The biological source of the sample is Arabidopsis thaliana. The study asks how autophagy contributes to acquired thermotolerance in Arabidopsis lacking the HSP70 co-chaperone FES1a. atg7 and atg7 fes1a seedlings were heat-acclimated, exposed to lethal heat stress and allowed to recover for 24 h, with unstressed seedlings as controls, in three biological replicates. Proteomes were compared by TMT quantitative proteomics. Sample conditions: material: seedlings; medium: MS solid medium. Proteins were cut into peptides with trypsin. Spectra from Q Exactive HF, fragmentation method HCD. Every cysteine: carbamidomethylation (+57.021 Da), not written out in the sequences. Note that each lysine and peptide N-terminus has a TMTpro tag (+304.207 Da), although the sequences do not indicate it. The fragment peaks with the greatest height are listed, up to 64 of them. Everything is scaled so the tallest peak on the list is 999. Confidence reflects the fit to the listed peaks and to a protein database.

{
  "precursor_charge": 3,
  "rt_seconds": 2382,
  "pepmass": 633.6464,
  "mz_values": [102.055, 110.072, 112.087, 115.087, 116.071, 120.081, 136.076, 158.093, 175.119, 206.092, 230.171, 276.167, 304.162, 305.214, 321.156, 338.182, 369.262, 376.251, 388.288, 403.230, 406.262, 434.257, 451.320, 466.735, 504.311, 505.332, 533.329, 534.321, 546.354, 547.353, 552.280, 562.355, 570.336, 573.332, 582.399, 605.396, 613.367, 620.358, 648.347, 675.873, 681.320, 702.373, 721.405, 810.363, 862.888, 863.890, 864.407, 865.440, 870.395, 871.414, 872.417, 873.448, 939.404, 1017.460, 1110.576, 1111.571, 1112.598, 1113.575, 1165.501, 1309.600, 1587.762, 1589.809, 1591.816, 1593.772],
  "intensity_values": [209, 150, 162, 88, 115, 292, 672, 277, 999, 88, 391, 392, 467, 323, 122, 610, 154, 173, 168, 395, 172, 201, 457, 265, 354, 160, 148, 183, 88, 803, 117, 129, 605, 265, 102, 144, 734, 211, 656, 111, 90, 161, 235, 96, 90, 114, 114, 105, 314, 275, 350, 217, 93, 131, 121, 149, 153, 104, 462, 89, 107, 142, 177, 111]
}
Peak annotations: 102.055 -> immonium E, 112.087 -> immonium R-NH3, 120.081 -> immonium F, 136.076 -> immonium Y, 158.093 -> y1-NH3+, 175.119 -> y1+, 305.214 -> tag ion, 321.156 -> y2-NH3+, 338.182 -> y2+, 406.262 -> a1+, 434.257 -> b1+, 573.332 -> b2-NH3+, 702.373 -> b3-NH3+, 865.440 -> b4-NH3+, 870.395 -> y7+, 1017.460 -> y8+
Plausible peptides: {"EREYFSNTTEYR": "90%"}
Formula: C77[13C]7H124N20[15N]2O28
Precursor error: +2.2 ppm
Share of listed intensity explained: 31%
Backbone bonds with an ion: 5 of 11
Observed mass: 1897.917 Da